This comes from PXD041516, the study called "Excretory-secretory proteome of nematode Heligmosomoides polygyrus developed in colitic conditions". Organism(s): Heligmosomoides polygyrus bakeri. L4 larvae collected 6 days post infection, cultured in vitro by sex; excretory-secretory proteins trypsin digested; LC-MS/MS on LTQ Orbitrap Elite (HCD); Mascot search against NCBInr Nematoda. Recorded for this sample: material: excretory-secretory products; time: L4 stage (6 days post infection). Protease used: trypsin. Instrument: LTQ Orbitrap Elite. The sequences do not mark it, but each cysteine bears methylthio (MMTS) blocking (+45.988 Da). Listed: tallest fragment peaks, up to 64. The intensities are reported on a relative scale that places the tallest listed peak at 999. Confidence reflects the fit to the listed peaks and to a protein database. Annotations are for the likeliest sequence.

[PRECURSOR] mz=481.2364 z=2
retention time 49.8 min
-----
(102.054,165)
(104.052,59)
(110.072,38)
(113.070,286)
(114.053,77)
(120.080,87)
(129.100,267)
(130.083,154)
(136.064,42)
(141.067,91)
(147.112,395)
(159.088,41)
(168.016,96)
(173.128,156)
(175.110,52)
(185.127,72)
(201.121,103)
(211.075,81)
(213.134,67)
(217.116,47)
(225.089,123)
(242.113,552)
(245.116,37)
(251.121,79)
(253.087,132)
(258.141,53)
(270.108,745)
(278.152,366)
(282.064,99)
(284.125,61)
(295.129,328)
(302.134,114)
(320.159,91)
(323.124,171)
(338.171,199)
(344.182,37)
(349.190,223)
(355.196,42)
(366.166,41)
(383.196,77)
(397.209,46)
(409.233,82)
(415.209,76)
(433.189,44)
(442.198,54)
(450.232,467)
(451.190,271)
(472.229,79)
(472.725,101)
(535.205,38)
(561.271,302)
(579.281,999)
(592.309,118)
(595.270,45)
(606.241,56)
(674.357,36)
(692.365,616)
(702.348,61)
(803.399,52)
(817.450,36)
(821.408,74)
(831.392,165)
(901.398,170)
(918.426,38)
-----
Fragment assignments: 102.054 is Imm-E, 104.052 is Imm-M, 113.070 is a1, 129.100 is y1-H2O, 141.067 is b1, 147.112 is y1, 242.113 is a2, 270.108 is b2, 278.152 is y2, 284.125 is int. ETA-H2O, 302.134 is int. ETA, 338.171 is y6-NH3++, 344.182 is int. IET, 349.190 is y3, 355.196 is a3, 366.166 is b3-NH3, 383.196 is b3, 450.232 is y4, 472.229 is precursor-H2O++, 472.725 is precursor-NH3++, 561.271 is y5-H2O, 579.281 is y5, 595.270 is b5-H2O, 674.357 is y6-H2O, 692.365 is y6, 803.399 is y7-H2O, 821.408 is y7
Ranking:
1. (+26.02)-NEIETAMK | moderate